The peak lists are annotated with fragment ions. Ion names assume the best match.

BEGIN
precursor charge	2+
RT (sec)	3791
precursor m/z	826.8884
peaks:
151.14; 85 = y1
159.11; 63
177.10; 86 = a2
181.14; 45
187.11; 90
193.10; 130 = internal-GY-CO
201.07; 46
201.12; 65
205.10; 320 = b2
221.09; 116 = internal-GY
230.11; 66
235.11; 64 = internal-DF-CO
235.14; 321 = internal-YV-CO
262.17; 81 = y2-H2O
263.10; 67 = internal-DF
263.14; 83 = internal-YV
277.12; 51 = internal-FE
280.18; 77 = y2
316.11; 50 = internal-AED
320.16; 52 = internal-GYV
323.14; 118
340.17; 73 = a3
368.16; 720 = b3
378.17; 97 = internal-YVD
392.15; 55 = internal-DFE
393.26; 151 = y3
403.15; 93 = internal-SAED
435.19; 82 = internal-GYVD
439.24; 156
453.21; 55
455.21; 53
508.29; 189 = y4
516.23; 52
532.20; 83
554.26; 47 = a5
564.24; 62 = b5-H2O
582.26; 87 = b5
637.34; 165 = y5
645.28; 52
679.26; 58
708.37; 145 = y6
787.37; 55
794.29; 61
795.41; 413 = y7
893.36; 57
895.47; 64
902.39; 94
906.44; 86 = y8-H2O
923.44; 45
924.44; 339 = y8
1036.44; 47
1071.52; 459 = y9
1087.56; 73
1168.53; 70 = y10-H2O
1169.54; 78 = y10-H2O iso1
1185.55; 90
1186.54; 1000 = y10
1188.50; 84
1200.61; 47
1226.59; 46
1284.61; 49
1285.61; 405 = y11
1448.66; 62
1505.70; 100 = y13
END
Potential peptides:
- FGYVDFESAEDLEK[Label:2H(4)] - firm, 99%
Modified residues: a SILAC label on K14
Calculated mass: 1651.7555 Da
Precursor error: +4.1 ppm
Explained intensity: 78%
Bonds covered: 13 of 13
Organism: Homo sapiens

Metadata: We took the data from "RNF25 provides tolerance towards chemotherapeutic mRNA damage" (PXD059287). Source organism: Homo sapiens. Experimental condition: strain: HAP1; material: cells; dose: 5 µM; time: 4 hours; extract: diGly (ubiquitin remnant) peptide enrichment. Proteins were cut into peptides with trypsin. For these measurements the instrument was Q Exactive Plus and fragmentation was done by HCD.